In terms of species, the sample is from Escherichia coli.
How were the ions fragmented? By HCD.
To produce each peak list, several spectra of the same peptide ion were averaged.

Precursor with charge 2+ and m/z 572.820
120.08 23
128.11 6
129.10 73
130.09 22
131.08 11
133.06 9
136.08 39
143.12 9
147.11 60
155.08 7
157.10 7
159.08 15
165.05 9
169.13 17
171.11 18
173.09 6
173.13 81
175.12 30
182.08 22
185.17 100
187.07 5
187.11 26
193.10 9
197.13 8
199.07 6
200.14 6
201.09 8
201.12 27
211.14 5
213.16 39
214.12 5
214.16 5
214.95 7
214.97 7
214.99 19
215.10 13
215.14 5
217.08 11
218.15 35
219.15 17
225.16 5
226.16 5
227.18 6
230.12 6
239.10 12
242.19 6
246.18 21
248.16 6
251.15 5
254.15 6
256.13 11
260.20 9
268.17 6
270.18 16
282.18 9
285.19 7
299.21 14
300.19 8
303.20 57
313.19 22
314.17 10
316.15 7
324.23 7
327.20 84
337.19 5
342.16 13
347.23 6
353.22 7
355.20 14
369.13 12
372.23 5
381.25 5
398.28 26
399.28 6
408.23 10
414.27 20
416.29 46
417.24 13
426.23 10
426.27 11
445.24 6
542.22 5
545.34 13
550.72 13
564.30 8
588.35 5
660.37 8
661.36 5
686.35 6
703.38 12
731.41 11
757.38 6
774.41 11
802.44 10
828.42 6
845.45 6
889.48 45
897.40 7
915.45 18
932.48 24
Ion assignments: 129.10 y1-H2O, 130.09 y1-NH3, 147.11 y1, 185.17 a2, 213.16 b2, 214.16 b2 isotope, 246.18 y2, 545.34 y5, 564.30 precursor-NH3 2+, 660.37 y6, 731.41 y7, 802.44 y8, 915.45 y9-NH3, 932.48 y9
Peptide call: VLS(+43.01)AADKGNVK, probability 0.99
Mods: carbamylation on S3; Calculated mass: 1143.6248 Da; Bond coverage: 7 of 10